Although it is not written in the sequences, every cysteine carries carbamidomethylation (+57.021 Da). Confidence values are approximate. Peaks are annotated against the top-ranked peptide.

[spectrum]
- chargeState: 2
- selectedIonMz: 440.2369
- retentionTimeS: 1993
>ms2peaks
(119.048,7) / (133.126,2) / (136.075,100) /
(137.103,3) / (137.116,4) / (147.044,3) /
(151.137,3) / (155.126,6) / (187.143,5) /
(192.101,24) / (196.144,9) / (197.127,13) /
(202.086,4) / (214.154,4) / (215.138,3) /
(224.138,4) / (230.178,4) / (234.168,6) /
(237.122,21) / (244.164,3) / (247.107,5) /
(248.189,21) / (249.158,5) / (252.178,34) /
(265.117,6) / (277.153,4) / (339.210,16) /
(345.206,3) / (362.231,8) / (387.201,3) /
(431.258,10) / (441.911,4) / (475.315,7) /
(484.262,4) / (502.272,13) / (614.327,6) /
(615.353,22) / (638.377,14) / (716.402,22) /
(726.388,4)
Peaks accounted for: imm Y (136.08); a2 (237.12); b2-H2O (247.11); b2 (265.12); y5 (615.35); y6 (716.40)
Ranking:
1. YTNRPTK - 0.75
Neutral mass: 878.459 Da

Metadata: Sampled organism(s): Homo sapiens. Experimental condition: extract: whole proteome; method: triplex SILAC (light/medium/heavy), basic reversed-phase fractionation, Q Exactive; silac mix: light lenalidomide 1 uM, medium lenalidomide 10 uM, heavy DMSO; fraction: 23. Precursors were fragmented using HCD.